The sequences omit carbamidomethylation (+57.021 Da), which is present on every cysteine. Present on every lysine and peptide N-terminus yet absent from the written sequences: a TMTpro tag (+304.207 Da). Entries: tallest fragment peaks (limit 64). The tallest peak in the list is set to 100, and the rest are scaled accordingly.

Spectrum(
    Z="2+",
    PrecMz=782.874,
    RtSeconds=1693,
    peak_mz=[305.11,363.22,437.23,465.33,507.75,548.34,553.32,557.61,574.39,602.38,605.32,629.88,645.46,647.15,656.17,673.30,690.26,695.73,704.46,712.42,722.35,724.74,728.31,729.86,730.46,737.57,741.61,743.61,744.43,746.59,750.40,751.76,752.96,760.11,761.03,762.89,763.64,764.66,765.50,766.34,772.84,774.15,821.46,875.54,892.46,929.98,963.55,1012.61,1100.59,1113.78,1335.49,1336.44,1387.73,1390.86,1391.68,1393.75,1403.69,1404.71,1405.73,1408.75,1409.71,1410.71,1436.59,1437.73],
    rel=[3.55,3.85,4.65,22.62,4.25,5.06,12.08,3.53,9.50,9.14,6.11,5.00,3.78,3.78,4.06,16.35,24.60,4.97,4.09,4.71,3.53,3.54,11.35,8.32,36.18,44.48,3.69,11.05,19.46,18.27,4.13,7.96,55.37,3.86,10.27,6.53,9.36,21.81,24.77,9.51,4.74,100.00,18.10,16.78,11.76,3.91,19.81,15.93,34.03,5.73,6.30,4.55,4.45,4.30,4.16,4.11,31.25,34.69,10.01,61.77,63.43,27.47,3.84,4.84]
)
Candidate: CHAAMHTYNR - firm, 99%
Mods: only the fixed ones
Monoisotopic mass: 1563.7359 Da
Share of listed intensity explained: 35%
Cleavages seen: 6 of 9
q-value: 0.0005
Taxon: Streptomyces venezuelae
Order not fixed by the main ion series: T7-R10
Peak identities: 774.15 = precursor-H2O^2 | 1100.59 = y9 | 690.26 = y5 | 465.33 = b1 | 963.55 = y8 | 744.43 = b4 | 821.46 = y6 | 875.54 = b5 | 673.30 = b3 or y5-NH3 | 1012.61 = b6 | 553.32 = y4 | 892.46 = y7 | 574.39 = a2 | 602.38 = b2 | 437.23 = a1 | 645.46 = a3

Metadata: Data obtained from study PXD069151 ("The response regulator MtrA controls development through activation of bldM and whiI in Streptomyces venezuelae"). Species of origin: Streptomyces venezuelae. The study asks how the response regulator MtrA controls development in Streptomyces venezuelae, whose deletion mutant is bald on R2YE but sporulates on MYM agar. Wild-type and mtrA deletion strains were grown on MYM or R2YE (without glucose) agar and compared by TMT-multiplexed proteomics. Sample conditions: strain: NRRL B-65442; material: mycelium from agar colonies; time: 5 days; mixed channels: wild type and mtrA deletion, each on MYM agar and R2YE agar; genome: NZ_CP018074.1. The protease here was trypsin. Instrument: Orbitrap Eclipse (fragmentation by CID). MS2 resolution: low (0.5 m/z tolerance).